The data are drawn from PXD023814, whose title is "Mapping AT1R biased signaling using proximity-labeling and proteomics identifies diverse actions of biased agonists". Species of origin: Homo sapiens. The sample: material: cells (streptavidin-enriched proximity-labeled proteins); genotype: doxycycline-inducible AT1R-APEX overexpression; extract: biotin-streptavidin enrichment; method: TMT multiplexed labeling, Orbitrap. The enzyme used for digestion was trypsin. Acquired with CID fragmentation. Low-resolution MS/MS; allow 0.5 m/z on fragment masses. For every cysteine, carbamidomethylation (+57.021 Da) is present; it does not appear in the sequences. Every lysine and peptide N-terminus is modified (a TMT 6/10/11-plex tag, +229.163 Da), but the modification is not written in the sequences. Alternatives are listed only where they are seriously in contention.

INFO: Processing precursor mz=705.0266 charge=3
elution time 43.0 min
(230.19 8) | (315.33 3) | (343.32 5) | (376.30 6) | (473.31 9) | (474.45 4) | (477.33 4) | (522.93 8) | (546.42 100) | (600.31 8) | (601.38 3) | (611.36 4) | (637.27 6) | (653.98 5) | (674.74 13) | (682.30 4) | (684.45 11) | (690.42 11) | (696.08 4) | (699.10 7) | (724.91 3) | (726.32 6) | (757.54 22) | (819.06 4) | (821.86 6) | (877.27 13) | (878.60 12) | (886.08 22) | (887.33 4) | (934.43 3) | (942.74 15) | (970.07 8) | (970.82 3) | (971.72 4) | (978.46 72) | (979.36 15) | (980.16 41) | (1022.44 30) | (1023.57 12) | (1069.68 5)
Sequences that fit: {"IQESYGDVYGICTK and a sodium ion in place of a proton (+21.982 Da), position not fixed by the fragments": "good, 90%"}
Source protein: Plasma membrane calcium-transporting ATPase 1 (ATP2B1, P20020) | Organism: Homo sapiens
Peak labels:
(230.19 8) unassigned | (315.33 3) a1 | (343.32 5) b1 | (376.30 6) y1 | (473.31 9) unassigned | (474.45 4) unassigned | (477.33 4) y2 | (522.93 8) b7^2 | (546.42 100) unassigned | (600.31 8) b3 | (601.38 3) b3+i | (611.36 4) unassigned | (637.27 6) y3 | (653.98 5) b9^2 | (674.74 13) unassigned | (682.30 4) b10^2 | (684.45 11) unassigned | (690.42 11) unassigned | (696.08 4) unassigned | (699.10 7) prec-18^3 | (724.91 3) unassigned | (726.32 6) unassigned | (757.54 22) y11^2 | (819.06 4) b12^2 | (821.86 6) y12^2 | (877.27 13) y13-18^2 or y13-17^2 | (878.60 12) unassigned | (886.08 22) y13^2 | (887.33 4) unassigned | (934.43 3) unassigned | (942.74 15) unassigned | (970.07 8) unassigned | (970.82 3) unassigned | (971.72 4) unassigned | (978.46 72) unassigned | (979.36 15) unassigned | (980.16 41) unassigned | (1022.44 30) unassigned | (1023.57 12) unassigned | (1069.68 5) y7